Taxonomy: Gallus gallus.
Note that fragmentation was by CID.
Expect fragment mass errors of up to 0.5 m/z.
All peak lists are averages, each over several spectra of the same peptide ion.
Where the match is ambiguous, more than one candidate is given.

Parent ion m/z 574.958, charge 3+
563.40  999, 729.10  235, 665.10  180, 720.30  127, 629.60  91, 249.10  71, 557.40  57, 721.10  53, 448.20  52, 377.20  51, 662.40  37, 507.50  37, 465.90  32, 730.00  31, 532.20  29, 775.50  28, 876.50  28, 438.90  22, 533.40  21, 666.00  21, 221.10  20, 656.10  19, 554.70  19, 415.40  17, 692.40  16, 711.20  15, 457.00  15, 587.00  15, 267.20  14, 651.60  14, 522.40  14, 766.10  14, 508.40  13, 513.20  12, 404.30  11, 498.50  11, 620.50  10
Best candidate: EHQAMLHTLEETKR - secure, 99%
Formula: C72H119N23O24S
Monoisotopic mass: 1721.8519 Da
Share of listed intensity explained: 81%
Bond coverage: 8 of 13
Assigned peaks:
249.10: b2-H2O
377.20: b3-H2O
438.90: y7^2+
448.20: b4-H2O
465.90: b8-H2O^2+
507.50: y8^2+
563.40: y9^2+
629.60: y10^2+
662.40: y5
665.10: y11^2+
720.30: y12-H2O^2+ or y12-NH3^2+
729.10: y12^2+
775.50: y6
876.50: y7